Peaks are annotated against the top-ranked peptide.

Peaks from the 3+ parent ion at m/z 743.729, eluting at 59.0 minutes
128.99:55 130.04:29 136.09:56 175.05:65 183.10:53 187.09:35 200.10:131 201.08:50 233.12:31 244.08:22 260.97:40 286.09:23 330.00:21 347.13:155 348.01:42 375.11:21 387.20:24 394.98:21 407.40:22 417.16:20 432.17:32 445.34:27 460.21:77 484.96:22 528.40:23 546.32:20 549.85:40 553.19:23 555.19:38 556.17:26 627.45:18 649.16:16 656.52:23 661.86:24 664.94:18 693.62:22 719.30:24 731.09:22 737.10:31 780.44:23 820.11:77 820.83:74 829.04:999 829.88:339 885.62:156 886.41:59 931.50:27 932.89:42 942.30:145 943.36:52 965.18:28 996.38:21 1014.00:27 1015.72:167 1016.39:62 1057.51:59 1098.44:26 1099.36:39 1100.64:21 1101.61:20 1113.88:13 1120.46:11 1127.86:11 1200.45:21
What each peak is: 175.05 = y1 +R, 737.10 = y14++, 780.44 = y15++ +S, 829.04 = y16++ +P, 885.62 = y17++ +I, 942.30 = y18++ +L, 1015.72 = y19++ +F, 200.10 = b2 +AQ, 347.13 = b3 +F, 460.21 = b4 +L, 183.10 = b2-NH3, 555.19 = b5-H2O
Likeliest peptide: AQFLIPSGSLGQNRAEASLNR (prob. 90%)
Modifications: none | Chemical formula: C95H157N31O31 | Backbone bonds with an ion: 7 of 20 | Observed mass: 2228.165 Da | Order taken from the database: A1-Q2, G8-N20

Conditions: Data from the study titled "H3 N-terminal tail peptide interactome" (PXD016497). The origin of the sample is Xenopus laevis. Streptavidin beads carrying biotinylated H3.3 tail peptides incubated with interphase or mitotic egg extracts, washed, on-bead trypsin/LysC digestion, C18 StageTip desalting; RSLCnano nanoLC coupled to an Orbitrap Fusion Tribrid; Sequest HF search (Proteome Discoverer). Sample conditions: material: egg extract; extract: biotinylated H3.3 N-terminal tail peptide pull-down, streptavidin beads. Proteins were cut into peptides with trypsin. Fragmented using HCD. Fragment tolerance: 0.5 m/z.